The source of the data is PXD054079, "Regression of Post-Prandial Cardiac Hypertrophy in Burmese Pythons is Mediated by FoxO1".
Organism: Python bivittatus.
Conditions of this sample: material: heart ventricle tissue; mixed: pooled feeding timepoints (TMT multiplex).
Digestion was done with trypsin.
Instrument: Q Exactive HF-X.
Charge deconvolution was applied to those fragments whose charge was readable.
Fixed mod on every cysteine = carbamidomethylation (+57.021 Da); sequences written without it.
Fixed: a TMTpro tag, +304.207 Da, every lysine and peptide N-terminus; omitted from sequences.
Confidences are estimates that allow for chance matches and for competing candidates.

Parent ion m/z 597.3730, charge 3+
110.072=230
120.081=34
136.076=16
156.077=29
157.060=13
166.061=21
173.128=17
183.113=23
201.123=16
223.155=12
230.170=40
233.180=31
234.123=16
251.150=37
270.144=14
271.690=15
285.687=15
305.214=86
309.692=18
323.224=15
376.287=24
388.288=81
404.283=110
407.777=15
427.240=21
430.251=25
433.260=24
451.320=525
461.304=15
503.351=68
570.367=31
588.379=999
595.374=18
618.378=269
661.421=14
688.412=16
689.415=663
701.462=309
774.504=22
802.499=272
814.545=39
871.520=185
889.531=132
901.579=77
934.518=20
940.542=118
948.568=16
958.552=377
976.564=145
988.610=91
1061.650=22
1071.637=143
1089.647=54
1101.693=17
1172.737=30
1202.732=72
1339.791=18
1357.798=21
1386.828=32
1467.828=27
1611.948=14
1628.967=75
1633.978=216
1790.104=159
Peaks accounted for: 451.320 [y1+ +K] | 588.379 [y2+ +H] | 701.462 [y3+ +I] | 814.545 [y4+ +I] | 407.777 [y4++] | 901.579 [y5+ +S] | 988.610 [y6+ +S] | 1101.693 [y7+ +L] | 1172.737 [y8+ +A] | 1386.828 [y10+ +VD] | 404.283 [b1+ +V] | 503.351 [b2+ +V] | 618.378 [b3+ +D] | 689.415 [b4+ +A] | 802.499 [b5+ +L] | 889.531 [b6+ +S] | 976.564 [b7+ +S] | 1089.647 [b8+ +I] | 1202.732 [b9+ +I] | 1339.791 [b10+ +H] | 570.367 [y2-H2O+] | 871.520 [b6-H2O+] | 958.552 [b7-H2O+] | 1071.637 [b8-H2O+] | 376.287 [a1+] | 661.421 [a4+] | 774.504 [a5+] | 948.568 [a7+] | 1061.650 [a8+] | 1790.104 [prec+] | 173.128 [LS-CO internal] | 183.113 [LS-H2O internal] | 201.123 [LS internal] | 223.155 [IH-CO internal] | 251.150 [IH internal] | 110.072 [imm. H] | 305.214 [intact tag]
Matches: {"VVDALSSIIHK": "99%"}
Formula: C69[13C]14H142N16[15N]4O22
Monoisotopic mass: 1789.0959 Da
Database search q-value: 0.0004
Observed mass: 1789.097 Da
Residues the ladder does not order: none